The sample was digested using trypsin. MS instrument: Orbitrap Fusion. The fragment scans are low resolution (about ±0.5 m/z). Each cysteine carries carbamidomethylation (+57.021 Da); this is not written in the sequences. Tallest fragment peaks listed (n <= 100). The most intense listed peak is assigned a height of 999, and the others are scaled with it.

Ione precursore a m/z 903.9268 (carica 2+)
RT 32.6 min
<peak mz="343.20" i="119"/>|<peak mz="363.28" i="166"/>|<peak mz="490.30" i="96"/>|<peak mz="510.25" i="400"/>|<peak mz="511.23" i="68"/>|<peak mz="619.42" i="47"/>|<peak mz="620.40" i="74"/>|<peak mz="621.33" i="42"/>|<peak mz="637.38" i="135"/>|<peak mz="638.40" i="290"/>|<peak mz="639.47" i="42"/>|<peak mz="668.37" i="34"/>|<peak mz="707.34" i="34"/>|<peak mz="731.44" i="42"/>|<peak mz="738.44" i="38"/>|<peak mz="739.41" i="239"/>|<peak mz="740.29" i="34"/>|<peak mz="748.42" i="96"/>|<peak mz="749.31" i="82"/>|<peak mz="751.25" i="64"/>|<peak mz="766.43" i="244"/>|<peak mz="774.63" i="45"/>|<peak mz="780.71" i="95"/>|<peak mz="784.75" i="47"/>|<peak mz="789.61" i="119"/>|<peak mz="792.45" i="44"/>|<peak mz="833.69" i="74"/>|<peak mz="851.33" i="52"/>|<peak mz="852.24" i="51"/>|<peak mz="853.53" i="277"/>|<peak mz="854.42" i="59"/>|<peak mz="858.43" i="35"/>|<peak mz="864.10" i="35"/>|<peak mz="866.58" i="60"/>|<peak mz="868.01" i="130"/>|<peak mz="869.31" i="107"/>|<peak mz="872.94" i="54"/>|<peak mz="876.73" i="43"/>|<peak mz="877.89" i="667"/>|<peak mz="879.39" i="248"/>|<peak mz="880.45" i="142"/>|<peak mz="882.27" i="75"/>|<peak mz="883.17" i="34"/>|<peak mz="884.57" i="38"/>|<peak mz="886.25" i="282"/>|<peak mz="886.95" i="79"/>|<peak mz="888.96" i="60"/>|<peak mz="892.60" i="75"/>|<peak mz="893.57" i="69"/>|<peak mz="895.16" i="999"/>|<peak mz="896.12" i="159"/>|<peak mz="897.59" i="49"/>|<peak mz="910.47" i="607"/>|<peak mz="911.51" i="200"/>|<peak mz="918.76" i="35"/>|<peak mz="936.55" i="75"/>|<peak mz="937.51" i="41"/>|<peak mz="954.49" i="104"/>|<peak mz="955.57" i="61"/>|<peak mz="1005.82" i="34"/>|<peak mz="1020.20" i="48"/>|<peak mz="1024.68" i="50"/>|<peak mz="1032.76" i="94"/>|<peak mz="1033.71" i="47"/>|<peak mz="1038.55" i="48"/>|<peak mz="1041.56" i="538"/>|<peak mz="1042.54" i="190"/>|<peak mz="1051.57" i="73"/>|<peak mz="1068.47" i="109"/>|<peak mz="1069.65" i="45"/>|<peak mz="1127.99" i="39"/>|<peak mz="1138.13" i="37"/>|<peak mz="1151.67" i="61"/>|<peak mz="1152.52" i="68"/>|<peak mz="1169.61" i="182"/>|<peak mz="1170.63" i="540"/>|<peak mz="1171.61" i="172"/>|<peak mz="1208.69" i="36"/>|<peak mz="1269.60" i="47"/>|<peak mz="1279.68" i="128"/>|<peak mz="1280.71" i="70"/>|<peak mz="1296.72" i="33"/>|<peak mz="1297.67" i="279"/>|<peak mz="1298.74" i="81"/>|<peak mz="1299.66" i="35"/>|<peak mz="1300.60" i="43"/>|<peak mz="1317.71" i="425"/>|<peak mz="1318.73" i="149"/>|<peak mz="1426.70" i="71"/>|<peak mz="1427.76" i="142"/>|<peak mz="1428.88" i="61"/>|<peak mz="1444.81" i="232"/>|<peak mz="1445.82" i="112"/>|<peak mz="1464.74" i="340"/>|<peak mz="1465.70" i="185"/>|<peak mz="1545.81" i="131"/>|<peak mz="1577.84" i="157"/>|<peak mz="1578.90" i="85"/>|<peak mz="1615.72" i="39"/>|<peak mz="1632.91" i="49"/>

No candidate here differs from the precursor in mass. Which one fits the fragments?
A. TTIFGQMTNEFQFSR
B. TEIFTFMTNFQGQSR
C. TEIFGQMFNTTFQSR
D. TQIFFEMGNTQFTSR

Select D (TQIFFEMGNTQFTSR). Match counts for b and y ions: 4 for A, 6 for B, 8 for C and 24 for D.

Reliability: very strong
Interpreted peaks: 895.16 p-18^2, 910.47 y_8, 1170.63 y_10, 1041.56 y_9, 1317.71 y_11, 510.25 y_4, 1464.74 y_12, 638.40 y_5, 1297.67 b_11, 853.53 y_7, 879.39 b_7-18, 766.43 b_6, 739.41 y_6, 1444.81 b_12, 911.51 y_8+i, 1042.54 y_9+i, 1465.70 y_12+i, 1169.61 b_10, 1171.61 y_10+i, 363.28 y_3, 1577.84 y_13, 1318.73 y_11+i, 1427.76 b_12-17, 637.38 b_5, 1545.81 b_13, 1279.68 b_11-18, 343.20 b_3, 789.61 y_13^2, 1445.82 b_12+i, 1068.47 b_9, 954.49 b_8, 748.42 b_6-18, 490.30 b_4, 1578.90 y_13+i, 1298.74 b_11+i, 892.60 y_8-18, 936.55 b_8-18, 1051.57 b_9-17, 1426.70 b_12-18, 511.23 y_4+i, 1428.88 b_12-17+i, 955.57 b_8+i, 1151.67 b_10-18, 854.42 y_7+i, 1632.91 b_14, 897.59 b_7, 619.42 b_5-18, 1069.65 b_9+i, 1300.60 y_11-17, 639.47 y_5+i, 1615.72 b_14-17, 738.44 a_6, 740.29 y_6+i